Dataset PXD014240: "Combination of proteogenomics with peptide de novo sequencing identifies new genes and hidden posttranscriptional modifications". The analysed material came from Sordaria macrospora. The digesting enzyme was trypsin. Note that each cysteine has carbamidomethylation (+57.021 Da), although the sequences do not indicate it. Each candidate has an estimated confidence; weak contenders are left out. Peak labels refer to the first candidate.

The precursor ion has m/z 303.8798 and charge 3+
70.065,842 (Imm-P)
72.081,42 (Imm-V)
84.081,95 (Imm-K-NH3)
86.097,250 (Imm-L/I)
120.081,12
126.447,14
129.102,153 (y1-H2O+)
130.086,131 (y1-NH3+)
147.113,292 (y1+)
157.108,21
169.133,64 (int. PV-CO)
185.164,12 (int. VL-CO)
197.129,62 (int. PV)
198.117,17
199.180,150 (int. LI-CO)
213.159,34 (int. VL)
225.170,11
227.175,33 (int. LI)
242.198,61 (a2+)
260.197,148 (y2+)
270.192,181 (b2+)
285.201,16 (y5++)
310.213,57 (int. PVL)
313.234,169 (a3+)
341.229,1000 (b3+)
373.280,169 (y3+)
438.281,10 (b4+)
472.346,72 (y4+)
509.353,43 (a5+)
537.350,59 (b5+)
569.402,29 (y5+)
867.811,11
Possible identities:
1. RLAPVLIK, 0.99
PTMs: none; Elemental formula: C43H80N12O9; Calculated monoisotopic mass: 908.6171 Da; Error: +0.5 ppm